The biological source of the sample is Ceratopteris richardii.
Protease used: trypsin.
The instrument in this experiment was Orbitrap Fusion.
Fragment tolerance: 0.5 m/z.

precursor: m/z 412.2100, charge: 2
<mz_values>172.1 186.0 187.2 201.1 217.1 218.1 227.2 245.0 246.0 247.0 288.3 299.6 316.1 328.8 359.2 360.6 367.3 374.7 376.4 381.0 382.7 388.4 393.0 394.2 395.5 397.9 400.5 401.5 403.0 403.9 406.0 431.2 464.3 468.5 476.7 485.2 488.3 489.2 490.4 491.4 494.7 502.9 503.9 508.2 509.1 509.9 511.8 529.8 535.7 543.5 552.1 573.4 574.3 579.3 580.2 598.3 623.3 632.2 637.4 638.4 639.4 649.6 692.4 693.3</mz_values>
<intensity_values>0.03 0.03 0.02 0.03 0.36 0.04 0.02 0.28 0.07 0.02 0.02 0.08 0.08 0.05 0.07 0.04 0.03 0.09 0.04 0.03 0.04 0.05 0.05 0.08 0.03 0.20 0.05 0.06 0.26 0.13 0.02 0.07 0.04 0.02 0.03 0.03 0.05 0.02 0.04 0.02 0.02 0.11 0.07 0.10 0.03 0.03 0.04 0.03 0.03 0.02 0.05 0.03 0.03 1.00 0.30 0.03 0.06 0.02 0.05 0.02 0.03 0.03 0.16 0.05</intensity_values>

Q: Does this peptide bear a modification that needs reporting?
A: No.

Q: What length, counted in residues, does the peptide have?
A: 7 residues.

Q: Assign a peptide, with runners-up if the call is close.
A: MLADFAR
ID confidence: 99%
Other possibilities: nothing close

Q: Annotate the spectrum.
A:
579.3,y5
217.1,a2
580.2,y5 isotope
245.0,b2
403.0,precursor-H2O++
692.4,y6
508.2,y4
316.1,b3
431.2,b4
693.3,y6 isotope
509.1,y4 isotope

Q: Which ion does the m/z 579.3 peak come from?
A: It is y5 at m/z 579.3: the last 5 residues (ADFAR), charge 1+.

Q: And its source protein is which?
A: dCTP pyrophosphatase 1 (KP509_32G051500, A0A8T2QTV6), residues 32 to 38 (not unique: other genes encoding it, 1).